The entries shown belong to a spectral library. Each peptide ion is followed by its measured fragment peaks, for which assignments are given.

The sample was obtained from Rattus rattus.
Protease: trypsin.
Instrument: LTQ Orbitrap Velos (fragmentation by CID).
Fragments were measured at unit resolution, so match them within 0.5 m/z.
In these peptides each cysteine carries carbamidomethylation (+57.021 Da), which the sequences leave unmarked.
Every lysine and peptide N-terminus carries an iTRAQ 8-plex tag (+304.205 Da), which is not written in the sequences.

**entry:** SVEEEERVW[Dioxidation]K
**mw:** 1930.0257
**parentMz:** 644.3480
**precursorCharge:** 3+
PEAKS
{"mz": 201.15, "int": 12}
{"mz": 203.22, "int": 5}
{"mz": 205.25, "int": 3}
{"mz": 219.20, "int": 6}
{"mz": 221.18, "int": 3}
{"mz": 305.35, "int": 3}
{"mz": 374.36, "int": 7}
{"mz": 392.38, "int": 8} = b1
{"mz": 402.32, "int": 6}
{"mz": 451.34, "int": 6} = y1
{"mz": 452.29, "int": 3}
{"mz": 463.02, "int": 14} = y4(2+)
{"mz": 473.38, "int": 3} = b2-18
{"mz": 491.30, "int": 6} = b2
{"mz": 527.41, "int": 50} = y5(2+)
{"mz": 528.38, "int": 3}
{"mz": 582.42, "int": 7} = b7(2+)
{"mz": 589.91, "int": 4}
{"mz": 591.70, "int": 10} = y6(2+)
{"mz": 592.52, "int": 8}
{"mz": 620.39, "int": 15} = b3
{"mz": 621.36, "int": 4} = b3 M+1
{"mz": 652.39, "int": 10} = y2-17
{"mz": 653.39, "int": 4} = y2-17 M+1
{"mz": 656.51, "int": 8} = y7(2+)
{"mz": 669.39, "int": 8} = y2
{"mz": 721.18, "int": 6} = y8(2+)
{"mz": 740.75, "int": 4}
{"mz": 749.59, "int": 27} = b4
{"mz": 750.55, "int": 13} = b4 M+1
{"mz": 768.57, "int": 5} = y3
{"mz": 770.59, "int": 9} = y9(2+)
{"mz": 804.81, "int": 7}
{"mz": 805.63, "int": 12}
{"mz": 814.13, "int": 100}
{"mz": 815.02, "int": 16}
{"mz": 833.83, "int": 3}
{"mz": 847.73, "int": 4}
{"mz": 855.16, "int": 6}
{"mz": 856.20, "int": 11}
{"mz": 857.17, "int": 19}
{"mz": 858.05, "int": 3}
{"mz": 860.48, "int": 3} = b5-18
{"mz": 877.50, "int": 4}
{"mz": 878.51, "int": 35} = b5
{"mz": 879.55, "int": 11} = b5 M+1
{"mz": 882.90, "int": 3}
{"mz": 883.89, "int": 12}
{"mz": 884.74, "int": 17}
{"mz": 885.79, "int": 23}
{"mz": 886.77, "int": 10}
{"mz": 887.59, "int": 3}
{"mz": 892.13, "int": 11}
{"mz": 893.20, "int": 18}
{"mz": 894.21, "int": 17}
{"mz": 895.21, "int": 14}
{"mz": 896.22, "int": 11}
{"mz": 975.51, "int": 6}
{"mz": 1007.57, "int": 7} = b6
{"mz": 1008.60, "int": 4} = b6 M+1
{"mz": 1322.70, "int": 7}
{"mz": 1323.68, "int": 3}
{"mz": 1409.71, "int": 4}
{"mz": 1626.74, "int": 3}
P(correct): 0.90